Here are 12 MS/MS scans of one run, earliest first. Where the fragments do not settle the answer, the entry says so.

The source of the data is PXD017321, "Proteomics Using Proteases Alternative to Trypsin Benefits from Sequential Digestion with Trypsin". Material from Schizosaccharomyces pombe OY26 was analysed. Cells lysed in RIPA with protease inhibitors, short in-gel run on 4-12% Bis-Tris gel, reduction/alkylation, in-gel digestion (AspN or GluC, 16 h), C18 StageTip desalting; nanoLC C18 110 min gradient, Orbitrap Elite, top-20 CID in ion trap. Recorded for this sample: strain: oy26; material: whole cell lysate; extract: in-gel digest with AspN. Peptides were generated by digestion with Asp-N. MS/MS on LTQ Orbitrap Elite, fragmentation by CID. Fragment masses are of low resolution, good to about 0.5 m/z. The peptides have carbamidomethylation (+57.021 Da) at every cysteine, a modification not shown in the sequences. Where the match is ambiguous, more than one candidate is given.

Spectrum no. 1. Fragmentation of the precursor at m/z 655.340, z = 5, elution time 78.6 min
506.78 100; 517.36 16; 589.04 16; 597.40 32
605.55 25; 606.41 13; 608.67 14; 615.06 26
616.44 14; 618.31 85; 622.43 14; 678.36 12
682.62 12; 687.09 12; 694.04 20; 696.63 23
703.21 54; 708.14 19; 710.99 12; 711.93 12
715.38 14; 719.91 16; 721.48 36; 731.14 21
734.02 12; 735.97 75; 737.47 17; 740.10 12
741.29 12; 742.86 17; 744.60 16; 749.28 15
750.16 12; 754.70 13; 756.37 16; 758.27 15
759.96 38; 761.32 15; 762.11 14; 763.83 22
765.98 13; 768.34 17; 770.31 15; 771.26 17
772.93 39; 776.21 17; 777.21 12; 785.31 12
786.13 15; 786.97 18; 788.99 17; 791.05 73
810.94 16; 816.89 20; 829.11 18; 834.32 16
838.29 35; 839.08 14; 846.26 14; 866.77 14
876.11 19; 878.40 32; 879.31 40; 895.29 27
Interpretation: DAFGTAHRAHSSM(ox)VGVDLPRVSGFLMKKEL 90%
Molecular formula: C143H230N42O42S2
Cleavages seen: 5 of 29
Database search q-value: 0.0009
Precursor neutral mass: 3271.664 Da
Stretches of unproven order: D1-V14, V16-D17, L18-F24, L25-M26, K27-L30
Labelled peaks: y4 at 517.36, y6 at 761.32, y15^2 at 866.77, y16^2 at 895.29, y16^3 at 597.40, b17^2 at 878.40, b24^3 or b8-H2O at 838.29

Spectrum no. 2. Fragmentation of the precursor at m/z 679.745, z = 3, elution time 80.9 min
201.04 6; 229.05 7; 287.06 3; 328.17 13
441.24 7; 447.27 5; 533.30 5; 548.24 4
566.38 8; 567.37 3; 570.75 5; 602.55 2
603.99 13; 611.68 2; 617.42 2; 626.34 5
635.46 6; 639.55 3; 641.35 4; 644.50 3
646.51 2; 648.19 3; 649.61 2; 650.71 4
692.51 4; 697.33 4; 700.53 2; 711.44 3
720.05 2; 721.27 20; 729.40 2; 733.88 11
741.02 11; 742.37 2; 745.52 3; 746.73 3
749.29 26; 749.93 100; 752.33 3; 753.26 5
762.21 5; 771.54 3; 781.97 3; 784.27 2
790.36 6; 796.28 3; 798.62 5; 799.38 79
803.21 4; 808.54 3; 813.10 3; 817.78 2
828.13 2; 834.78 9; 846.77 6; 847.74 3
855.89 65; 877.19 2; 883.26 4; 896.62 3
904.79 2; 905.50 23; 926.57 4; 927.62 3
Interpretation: DIVLVGGSTRIPKVQRLVS 99%
Molecular formula: C90H161N27O26
Cleavages seen: 7 of 18
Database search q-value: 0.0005
Precursor neutral mass: 2036.213 Da
Stretches of unproven order: D1-I2, S8-I11, P12-S19
Labelled peaks: y8 at 926.57, y12^2 at 692.51, y13^2 at 721.27, y14^2 at 749.93, y15^2 at 799.38, y16^2 at 855.89, y17^2 at 905.50, y17^3 at 603.99, b2 at 229.05, b3 at 328.17, b4 at 441.24, a2 at 201.04, y8 isotope at 927.62

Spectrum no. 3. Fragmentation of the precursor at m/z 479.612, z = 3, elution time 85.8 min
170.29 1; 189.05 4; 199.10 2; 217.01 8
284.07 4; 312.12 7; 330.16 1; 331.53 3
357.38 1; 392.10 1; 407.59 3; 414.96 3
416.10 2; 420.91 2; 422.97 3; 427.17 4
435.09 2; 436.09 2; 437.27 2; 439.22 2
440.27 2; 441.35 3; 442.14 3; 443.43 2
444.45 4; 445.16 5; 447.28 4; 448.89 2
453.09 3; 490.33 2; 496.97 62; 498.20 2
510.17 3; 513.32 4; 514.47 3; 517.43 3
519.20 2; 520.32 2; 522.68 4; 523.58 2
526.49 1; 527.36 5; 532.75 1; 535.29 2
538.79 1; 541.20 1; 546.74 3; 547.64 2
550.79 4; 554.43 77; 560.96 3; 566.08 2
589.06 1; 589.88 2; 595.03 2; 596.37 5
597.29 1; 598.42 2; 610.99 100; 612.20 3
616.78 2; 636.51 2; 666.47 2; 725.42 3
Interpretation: DTLDPALLRPGRL 99%
Molecular formula: C63H109N19O19
Cleavages seen: 4 of 12
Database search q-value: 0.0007
Precursor neutral mass: 1435.814 Da
Stretches of unproven order: D1-T2, P5-P10, G11-L13
Labelled peaks: y9^2 at 496.97, y10^2 at 554.43, y11^2 at 610.99, b2 at 217.01, b4 at 445.16, b10^2 at 546.74, b3-H2O at 312.12, b4-H2O at 427.17, a2 at 189.05

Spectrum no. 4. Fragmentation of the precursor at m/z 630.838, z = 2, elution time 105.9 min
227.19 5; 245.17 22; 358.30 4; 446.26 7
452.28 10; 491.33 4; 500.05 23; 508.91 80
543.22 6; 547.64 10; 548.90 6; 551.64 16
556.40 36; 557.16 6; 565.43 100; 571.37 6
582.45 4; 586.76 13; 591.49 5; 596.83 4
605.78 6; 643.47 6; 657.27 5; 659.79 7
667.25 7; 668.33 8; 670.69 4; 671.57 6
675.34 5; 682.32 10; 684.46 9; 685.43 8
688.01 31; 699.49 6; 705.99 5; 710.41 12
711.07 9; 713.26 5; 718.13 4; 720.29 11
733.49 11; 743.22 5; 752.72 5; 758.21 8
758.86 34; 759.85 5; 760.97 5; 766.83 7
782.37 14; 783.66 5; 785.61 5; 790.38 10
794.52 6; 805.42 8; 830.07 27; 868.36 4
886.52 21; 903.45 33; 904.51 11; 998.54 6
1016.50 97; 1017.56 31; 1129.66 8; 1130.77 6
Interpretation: DSDKTQDLLLL 99%
Molecular formula: C54H93N13O21
Cleavages seen: 6 of 10
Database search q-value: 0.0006
Precursor neutral mass: 1259.661 Da
Stretches of unproven order: D1-K4, T5-Q6
Labelled peaks: y2 at 245.17, y3 at 358.30, b4 at 446.26, b6 at 675.34, b7 at 790.38, b8 at 903.45, b8^2 at 452.28, b9 at 1016.50, b9^2 at 508.91, b10 at 1129.66, b10^2 at 565.43, y2-H2O at 227.19, b6-H2O at 657.27, b8-NH3 at 886.52, b9-H2O at 998.54, b8 isotope at 904.51, b9 isotope at 1017.56, b10 isotope at 1130.77

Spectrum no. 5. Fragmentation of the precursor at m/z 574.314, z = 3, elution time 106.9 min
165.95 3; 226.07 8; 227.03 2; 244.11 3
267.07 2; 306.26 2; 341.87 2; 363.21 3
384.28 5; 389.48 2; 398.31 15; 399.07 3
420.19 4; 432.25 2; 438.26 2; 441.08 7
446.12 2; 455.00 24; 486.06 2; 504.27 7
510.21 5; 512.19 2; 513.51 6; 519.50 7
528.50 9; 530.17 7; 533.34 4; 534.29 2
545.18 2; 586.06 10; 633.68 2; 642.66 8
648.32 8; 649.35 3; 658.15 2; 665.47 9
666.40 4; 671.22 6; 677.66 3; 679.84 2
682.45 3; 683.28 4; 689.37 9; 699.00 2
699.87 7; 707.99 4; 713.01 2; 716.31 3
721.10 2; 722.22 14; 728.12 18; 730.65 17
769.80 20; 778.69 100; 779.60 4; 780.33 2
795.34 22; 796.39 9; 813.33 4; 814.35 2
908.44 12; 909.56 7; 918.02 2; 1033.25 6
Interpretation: DKPKNVLIFDLGGGTF 99%
Molecular formula: C80H125N19O23
Cleavages seen: 9 of 15
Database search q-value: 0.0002
Precursor neutral mass: 1719.920 Da
Stretches of unproven order: D1-K2, P3-V6
Labelled peaks: y1 at 165.95, y5 at 438.26, y8 at 813.33, b2 at 244.11, b6 at 682.45, b7^2 at 398.31, b8^2 at 455.00, b9^2 at 528.50, b10^2 at 586.06, b11^2 at 642.66, b14^2 at 728.12, b15^2 at 778.69, y4-H2O at 363.21, y5-H2O at 420.19, y6-H2O at 533.34, y7-H2O at 648.32, y14-H2O^2 at 730.65, b2-H2O at 226.07, b6-NH3 at 665.47, b15-H2O^2 or b15-NH3^2 at 769.80, b7 or y8-H2O at 795.34, b8 or y9-H2O at 908.44, y6-H2O isotope at 534.29, y7-H2O isotope at 649.35, y8 isotope at 814.35

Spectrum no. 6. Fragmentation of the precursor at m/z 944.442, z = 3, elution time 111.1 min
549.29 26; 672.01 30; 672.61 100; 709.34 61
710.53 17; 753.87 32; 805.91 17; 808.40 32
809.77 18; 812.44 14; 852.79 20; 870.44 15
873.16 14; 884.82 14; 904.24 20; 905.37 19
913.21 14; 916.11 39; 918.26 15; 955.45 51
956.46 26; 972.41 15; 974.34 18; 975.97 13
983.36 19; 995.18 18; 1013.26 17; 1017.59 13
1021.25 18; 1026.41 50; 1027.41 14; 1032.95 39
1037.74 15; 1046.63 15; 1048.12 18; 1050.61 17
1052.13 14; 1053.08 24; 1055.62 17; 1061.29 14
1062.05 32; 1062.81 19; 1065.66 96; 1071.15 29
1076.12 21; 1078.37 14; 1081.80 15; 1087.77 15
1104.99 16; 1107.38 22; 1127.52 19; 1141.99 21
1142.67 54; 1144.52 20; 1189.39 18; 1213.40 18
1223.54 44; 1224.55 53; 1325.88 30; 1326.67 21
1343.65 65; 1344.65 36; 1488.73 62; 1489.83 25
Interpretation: DLM(ox)ETAKPYFIYPGYAFVCYPNR 99%
Molecular formula: C133H187N29O36S2
Cleavages seen: 10 of 22
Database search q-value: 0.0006
Precursor neutral mass: 2830.304 Da
Stretches of unproven order: D1-A6, K7-Y9, F10-I11, P13-Y15, P21-R23
Labelled peaks: y4 at 549.29, y5 at 709.34, y6 at 808.40, y7 at 955.45, y8 at 1026.41, y11 at 1343.65, y11^2 at 672.61, y12^2 at 753.87, y17^2 at 1078.37, b9 at 1065.66, b12 at 1488.73, b18^2 at 1062.05, b19^2 at 1141.99, b20^2 at 1223.54, b18-H2O^2 at 1053.08, y5 isotope at 710.53, y7 isotope at 956.46, y8 isotope at 1027.41, y11 isotope at 1344.65, b12 isotope at 1489.83

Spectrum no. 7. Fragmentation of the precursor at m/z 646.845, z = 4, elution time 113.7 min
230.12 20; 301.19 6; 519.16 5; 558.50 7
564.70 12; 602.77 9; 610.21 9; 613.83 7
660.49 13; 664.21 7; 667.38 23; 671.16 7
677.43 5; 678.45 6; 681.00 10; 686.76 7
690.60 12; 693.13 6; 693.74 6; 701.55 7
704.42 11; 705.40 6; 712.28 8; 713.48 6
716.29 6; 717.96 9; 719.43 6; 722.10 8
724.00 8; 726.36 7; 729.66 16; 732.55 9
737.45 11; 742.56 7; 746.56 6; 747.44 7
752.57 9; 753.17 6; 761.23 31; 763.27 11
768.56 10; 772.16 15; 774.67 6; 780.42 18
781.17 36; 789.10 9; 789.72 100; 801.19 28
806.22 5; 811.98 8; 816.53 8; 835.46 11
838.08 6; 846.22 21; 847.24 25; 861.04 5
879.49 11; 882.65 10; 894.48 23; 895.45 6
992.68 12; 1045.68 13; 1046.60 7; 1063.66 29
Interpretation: DLKMSATFIGNSTSIQEIFRRLG 90%
Molecular formula: C113H186N32O35S
Cleavages seen: 4 of 22
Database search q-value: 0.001
Precursor neutral mass: 2583.351 Da
Stretches of unproven order: D1-T7, G10-S12, T13-G23
Labelled peaks: y11^2 at 660.49, y14^2 at 789.72, y15^2 at 846.22, y15^3 at 564.70, b7 at 747.44, b8 at 894.48, y13^2 or y6 at 761.23, b8 isotope at 895.45

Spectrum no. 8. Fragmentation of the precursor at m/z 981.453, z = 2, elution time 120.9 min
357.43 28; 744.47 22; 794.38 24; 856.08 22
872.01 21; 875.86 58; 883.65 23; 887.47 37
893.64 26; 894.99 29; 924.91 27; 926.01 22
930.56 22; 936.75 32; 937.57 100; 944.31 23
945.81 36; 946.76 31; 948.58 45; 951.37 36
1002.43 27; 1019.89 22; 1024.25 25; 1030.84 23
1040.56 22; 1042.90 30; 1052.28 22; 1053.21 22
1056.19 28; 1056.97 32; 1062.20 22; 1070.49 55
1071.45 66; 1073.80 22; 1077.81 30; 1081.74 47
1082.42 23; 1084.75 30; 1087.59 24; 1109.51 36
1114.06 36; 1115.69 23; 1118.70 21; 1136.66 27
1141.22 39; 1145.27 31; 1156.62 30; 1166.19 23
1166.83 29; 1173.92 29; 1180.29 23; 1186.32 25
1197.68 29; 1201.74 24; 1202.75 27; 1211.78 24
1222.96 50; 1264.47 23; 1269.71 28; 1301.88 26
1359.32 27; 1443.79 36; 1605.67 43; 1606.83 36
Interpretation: DLYGNVVMSGGTTM(ox)YPGIA 35%; alternatively DLYGNVVM(ox)SGGTTMYPGIA 25%
The doubt is over which residue is modified.
Precursor neutral mass: 1960.891 Da
Labelled peaks (first sequence): y4 at 357.43, y11 at 1070.49, y12 at 1201.74, b15 at 1605.67, b7-NH3 at 744.47, b15 isotope at 1606.83

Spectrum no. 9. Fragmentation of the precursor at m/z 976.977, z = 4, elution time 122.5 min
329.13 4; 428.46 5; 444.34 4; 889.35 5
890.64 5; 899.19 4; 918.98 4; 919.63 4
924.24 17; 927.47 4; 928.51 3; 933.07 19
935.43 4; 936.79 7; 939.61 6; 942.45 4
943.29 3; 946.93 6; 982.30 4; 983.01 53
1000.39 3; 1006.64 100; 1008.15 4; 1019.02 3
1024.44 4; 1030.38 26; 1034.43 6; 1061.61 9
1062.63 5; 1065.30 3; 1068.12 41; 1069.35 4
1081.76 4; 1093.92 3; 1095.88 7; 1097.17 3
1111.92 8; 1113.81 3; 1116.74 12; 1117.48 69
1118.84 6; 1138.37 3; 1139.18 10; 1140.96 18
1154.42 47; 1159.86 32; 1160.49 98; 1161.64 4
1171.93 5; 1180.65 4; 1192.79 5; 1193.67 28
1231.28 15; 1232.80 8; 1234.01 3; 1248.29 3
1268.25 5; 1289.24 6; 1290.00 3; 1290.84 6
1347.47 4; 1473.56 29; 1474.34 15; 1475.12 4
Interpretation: DVNVEM(ox)NAAPGVDLTQLLNNMRSQYEQLAEQNRK 90%
Molecular formula: C162H266N50O58S2
Cleavages seen: 9 of 33
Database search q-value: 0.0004
Precursor neutral mass: 3903.879 Da
Stretches of unproven order: D1-V2, E5-M6, N7-A8, P10-D13, T15-L17, L18-K34
Labelled peaks: y17^2 at 1061.61, y20^2 at 1232.80, y21^2 at 1289.24, y25^2 at 1473.56, y28^3 at 1068.12, y30^3 at 1159.86, y32^3 at 1231.28, b3 at 329.13, b8 at 889.35, b9-H2O at 942.45

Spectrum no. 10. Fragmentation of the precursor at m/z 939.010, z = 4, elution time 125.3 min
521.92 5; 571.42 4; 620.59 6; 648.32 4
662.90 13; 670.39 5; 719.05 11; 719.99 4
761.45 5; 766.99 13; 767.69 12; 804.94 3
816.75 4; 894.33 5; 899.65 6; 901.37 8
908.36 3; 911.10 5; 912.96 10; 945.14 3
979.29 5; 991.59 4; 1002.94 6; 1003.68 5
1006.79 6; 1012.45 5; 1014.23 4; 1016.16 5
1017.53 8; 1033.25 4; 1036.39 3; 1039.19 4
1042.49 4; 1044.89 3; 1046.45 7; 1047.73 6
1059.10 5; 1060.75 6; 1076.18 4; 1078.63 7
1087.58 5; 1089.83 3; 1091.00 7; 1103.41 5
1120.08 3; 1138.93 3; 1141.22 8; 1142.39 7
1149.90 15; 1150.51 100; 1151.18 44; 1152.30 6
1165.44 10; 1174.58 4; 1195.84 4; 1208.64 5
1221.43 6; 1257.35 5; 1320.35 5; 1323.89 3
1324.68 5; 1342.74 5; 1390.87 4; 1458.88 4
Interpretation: DILGEEIGSKVVTIPAEDGSGVGAALVSALEAKGKALTS 90%
Molecular formula: C163H278N42O58
Cleavages seen: 5 of 38
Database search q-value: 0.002
Precursor neutral mass: 3752.011 Da
Stretches of unproven order: D1-K10, T13-I14, P15-A24, A25-A29, L30-S39
Labelled peaks: y10 at 1017.53, y15 at 1458.88, y25^2 at 1150.51, y27^2 at 1257.35, b10 at 1042.49, y25-H2O^2 at 1141.22, b14-H2O^2 at 719.05

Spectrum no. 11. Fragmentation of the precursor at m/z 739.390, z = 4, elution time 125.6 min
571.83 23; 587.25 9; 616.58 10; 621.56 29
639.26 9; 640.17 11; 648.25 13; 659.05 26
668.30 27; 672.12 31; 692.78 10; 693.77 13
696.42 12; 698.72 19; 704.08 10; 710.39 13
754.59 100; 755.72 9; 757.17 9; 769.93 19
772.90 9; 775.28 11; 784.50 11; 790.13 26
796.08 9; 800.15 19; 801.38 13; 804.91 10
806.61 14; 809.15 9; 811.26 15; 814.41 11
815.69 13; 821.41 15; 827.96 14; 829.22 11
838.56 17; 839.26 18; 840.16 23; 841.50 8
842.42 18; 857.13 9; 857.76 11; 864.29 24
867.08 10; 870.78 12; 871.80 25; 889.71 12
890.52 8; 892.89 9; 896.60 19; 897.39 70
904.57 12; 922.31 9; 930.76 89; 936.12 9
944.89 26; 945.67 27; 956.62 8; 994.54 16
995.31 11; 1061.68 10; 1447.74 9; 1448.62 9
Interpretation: DCNLLGKFELSGIPPAPRGVPQIEVTF 90%
Molecular formula: C134H212N34O39S
Cleavages seen: 6 of 26
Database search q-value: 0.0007
Precursor neutral mass: 2953.531 Da
Stretches of unproven order: D1-G12, P17-V20, P21-F27
Labelled peaks: y14^2 at 754.59, y15^2 at 811.26, b13 at 1447.74, b14^2 at 772.90, b15^2 at 821.41, b16^2 at 857.13, b20^2 at 1061.68, b26^3 or y18-H2O^2 at 930.76, b13 isotope at 1448.62

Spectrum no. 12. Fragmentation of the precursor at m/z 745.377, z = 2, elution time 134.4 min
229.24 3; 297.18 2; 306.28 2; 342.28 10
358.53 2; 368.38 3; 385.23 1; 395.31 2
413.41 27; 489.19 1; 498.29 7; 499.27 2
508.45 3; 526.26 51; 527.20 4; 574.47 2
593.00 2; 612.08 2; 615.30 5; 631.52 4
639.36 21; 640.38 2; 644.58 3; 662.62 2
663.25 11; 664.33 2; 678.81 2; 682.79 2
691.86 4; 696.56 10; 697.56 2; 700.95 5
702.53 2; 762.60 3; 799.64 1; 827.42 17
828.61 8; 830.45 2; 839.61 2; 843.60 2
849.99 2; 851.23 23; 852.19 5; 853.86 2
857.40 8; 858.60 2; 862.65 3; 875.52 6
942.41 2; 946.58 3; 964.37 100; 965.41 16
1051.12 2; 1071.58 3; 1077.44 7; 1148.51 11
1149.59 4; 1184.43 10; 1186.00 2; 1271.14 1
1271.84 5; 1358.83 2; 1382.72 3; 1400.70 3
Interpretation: DIIAILGMDELSEA 99%
Molecular formula: C64H108N14O24S
Cleavages seen: 10 of 13
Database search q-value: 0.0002
Precursor neutral mass: 1488.739 Da
Stretches of unproven order: D1-I3, S12-E13
Labelled peaks: y6 at 663.25, y8 at 851.23, y9 at 964.37, y10 at 1077.44, y11 at 1148.51, b3 at 342.28, b5 at 526.26, b6 at 639.36, b7 at 696.56, b8 at 827.42, b9 at 942.41, b10 at 1071.58, b11 at 1184.43, b13 at 1400.70, b13-H2O at 1382.72, a5 at 498.29, b5 isotope at 527.20, b6 isotope at 640.38, y6 isotope at 664.33, b7 isotope at 697.56, b8 isotope at 828.61, y8 isotope at 852.19, y9 isotope at 965.41, y11 isotope at 1149.59